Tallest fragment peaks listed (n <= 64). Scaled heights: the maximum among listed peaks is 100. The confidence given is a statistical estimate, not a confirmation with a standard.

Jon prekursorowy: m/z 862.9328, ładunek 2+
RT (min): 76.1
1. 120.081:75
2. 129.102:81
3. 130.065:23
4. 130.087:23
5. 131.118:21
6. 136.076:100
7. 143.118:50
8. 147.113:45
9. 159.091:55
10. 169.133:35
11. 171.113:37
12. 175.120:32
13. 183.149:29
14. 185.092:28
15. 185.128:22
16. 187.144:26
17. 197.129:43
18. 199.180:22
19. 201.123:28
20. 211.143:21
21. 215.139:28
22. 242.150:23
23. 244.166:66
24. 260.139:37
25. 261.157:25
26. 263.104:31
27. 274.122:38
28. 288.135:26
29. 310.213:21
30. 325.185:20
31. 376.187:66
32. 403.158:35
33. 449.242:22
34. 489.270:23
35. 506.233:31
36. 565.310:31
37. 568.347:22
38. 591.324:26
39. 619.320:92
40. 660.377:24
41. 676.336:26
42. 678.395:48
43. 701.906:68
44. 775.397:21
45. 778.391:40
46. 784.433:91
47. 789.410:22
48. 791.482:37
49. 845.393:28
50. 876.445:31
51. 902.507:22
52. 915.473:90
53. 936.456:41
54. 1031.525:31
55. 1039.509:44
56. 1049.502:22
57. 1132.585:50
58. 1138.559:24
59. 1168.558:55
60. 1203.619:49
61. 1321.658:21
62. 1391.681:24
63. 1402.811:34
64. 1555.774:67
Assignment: AVYGMATELESILGDR (prob. 0.99)
Formula: C74H121N19O26S
Calculated mass: 1723.8451 Da
Precursor mass error: +3.5 ppm
Share of listed intensity explained: 20%
Protein's organism: Psylliodes chrysocephalus
Annotated peaks:
136.08,immonium Y
143.12,a2
171.11,b2
175.12,y1
660.38,y6
789.41,y7
902.51,y8
936.46,b9
1031.53,y9
1132.59,y10
1203.62,y11
1391.68,y13

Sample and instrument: Organism(s): Psylliodes chrysocephalus. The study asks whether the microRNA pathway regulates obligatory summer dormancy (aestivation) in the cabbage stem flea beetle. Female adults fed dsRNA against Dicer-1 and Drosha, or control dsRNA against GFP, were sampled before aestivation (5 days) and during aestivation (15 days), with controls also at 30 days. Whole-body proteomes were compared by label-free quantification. Conditions of this sample: material: whole body, adult females (pool of 4). Protease: trypsin. Recorded with HCD fragmentation (instrument: Q Exactive).